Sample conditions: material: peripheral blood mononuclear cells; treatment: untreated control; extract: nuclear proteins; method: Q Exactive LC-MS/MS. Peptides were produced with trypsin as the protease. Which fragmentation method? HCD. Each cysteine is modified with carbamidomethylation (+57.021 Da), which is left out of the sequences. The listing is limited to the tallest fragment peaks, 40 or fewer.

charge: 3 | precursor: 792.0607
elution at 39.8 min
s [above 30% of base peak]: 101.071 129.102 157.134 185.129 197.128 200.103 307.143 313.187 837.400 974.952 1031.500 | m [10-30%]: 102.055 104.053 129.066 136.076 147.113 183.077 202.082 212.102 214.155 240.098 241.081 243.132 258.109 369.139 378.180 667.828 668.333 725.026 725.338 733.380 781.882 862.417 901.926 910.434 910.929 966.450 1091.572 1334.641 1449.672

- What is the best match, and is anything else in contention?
  #1 IAQLEEQLDNETKERQAACK, confident, 99%

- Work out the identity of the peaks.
  147.113 [y1]; 307.143 [y2]; 378.180 [y3]; 733.380 [y6]; 862.417 [y7]; 1091.572 [y9]; 1334.641 [y11]; 667.828 [y11++]; 1449.672 [y12]; 725.338 [y12++]; 781.882 [y13++]; 910.434 [y15++]; 974.952 [y16++]; 1031.500 [y17++]; 185.129 [b2]; 313.187 [b3]; 129.102 [y1-H2O]; 837.400 [y14-NH3++]; 901.926 [y15-NH3++]; 966.450 [y16-NH3++]; 157.134 [a2]; 200.103 [int(AQ)]; 240.098 [int(EQ-H2O)]; 243.132 [int(LE)]; 258.109 [int(EQ)]; 101.071 [Imm-Q]; 102.055 [Imm-E]; 668.333 [y11++ iso1]; 910.929 [y15++ iso1]

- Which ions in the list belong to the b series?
  b2 and b3.

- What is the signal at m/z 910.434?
  The ion y15++ gives the peak at m/z 910.434; it corresponds to the last 15 residues (EQLDNETKERQAACK), charge 2+.

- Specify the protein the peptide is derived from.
  Myosin-9 (MYH9, P35579), residues 1816 to 1835.